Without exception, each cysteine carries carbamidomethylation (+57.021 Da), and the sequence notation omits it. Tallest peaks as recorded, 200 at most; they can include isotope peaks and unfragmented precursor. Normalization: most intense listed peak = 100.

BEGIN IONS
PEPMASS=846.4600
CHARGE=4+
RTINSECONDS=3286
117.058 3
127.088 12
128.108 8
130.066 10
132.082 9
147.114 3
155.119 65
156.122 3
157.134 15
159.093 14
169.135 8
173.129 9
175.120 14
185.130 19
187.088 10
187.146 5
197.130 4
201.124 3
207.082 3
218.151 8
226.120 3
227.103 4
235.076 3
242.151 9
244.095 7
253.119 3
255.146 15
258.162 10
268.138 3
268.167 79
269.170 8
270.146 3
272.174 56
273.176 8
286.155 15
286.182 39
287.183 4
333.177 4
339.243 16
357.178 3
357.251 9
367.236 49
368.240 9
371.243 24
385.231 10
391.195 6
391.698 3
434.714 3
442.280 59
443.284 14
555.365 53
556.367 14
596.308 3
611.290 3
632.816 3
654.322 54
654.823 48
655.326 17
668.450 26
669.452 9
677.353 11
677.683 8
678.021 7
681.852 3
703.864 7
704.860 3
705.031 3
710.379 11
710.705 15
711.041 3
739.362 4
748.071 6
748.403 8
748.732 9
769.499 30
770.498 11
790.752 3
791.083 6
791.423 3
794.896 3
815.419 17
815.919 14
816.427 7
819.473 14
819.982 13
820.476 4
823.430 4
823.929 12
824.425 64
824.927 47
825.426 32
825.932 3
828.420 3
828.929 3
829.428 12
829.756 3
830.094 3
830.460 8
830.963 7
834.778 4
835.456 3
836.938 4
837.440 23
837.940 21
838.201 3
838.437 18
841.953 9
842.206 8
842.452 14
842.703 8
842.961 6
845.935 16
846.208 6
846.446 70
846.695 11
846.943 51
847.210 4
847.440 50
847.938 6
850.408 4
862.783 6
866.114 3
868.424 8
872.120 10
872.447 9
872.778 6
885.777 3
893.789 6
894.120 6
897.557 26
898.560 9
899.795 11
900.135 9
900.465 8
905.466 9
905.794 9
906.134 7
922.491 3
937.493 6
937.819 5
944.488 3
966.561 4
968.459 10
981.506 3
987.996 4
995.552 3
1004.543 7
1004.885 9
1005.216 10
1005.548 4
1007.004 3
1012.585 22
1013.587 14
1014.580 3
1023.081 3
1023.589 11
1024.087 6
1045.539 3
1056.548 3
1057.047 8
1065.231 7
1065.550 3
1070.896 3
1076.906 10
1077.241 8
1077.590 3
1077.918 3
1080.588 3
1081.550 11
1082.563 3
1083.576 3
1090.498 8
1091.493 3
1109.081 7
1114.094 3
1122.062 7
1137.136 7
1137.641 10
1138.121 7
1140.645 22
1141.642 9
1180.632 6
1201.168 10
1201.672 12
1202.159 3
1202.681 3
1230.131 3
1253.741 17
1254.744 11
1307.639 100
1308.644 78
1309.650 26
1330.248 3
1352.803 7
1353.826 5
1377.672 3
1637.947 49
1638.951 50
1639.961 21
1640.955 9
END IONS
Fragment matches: y1 +R (175.120); y2 +P (272.174); y3 +V (371.243); y4 +A (442.280); y5 +I (555.365); y6 +L (668.450); y7 +T (769.499); y8 +Q (897.557); y9 +D (1012.585); y10 +Q (1140.645); y11 +L (1253.741); y12 +V (1352.803); y14 +VW (1637.947); y14²⁺ (819.473); y17²⁺ +NHR (1023.081); y19²⁺ +DI (1137.136); y20²⁺ +Q (1201.168); y26³⁺ (1004.543); b18²⁺ (1065.550); b18³⁺ (710.705); b20³⁺ +LQ (791.083); b21³⁺ +D (829.428); b22³⁺ +Q (872.120); y2-NH3 (255.146); y9-NH3 (995.552); b2-H2O (253.119); b17-H2O²⁺ (1007.004); b18-H2O²⁺ (1056.548); a1 (128.108); p-H2O⁴⁺ (841.953); p-NH3⁴⁺ (842.206); internal IA-CO (157.134); internal VP-CO (169.135); internal SI-CO (173.129); internal IA (185.130); internal VP (197.130); internal SI (201.124); internal PQ (226.120); internal IQ (242.151); internal QD (244.095); internal VW-CO (258.162); internal AVP (268.167); internal VW (286.155); internal IQD (357.178); Imm-W (159.093); internal AVP+i (269.170); y2+i (273.176); y4+i (443.284); y5+i (556.367); y6+i (669.452); b18³⁺+i (711.041); y7+i (770.498); b20³⁺+i (791.423); y14²⁺+i (819.982); y14²⁺+2i (820.476); b21³⁺+i (829.756); b21³⁺+2i (830.094); p-NH3⁴⁺+i (842.452); p-NH3⁴⁺+2i (842.703); p-NH3⁴⁺+3i (842.961); b22³⁺+i (872.447); b22³⁺+2i (872.778); y8+i (898.560); y26³⁺+i (1004.885); y26³⁺+2i (1005.216); y26³⁺+3i (1005.548); y9+i (1013.587); b18-H2O²⁺+i (1057.047); y19²⁺+i (1137.641); y10+i (1141.642); y20²⁺+i (1201.672); y11+i (1254.744); y14+i (1638.951); y14+2i (1639.961); y14+3i (1640.955)
Call: [Acetyl]-IDTPQQGSIQDINHRVWVLQDQTLIAVPR (0.99)
Modifications: acetylation on the N-terminus
Elemental formula: C149H240N44O46
Calculated mass: 3381.7793 Da
Precursor mass error: +9.3 ppm
Protein match: Interleukin-36 alpha (IL36A, Q9UHA7)
Position in protein: 7-35
Species: Homo sapiens

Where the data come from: The sample was taken from Homo sapiens. Digestion: trypsin. The peptide ions were fragmented by HCD.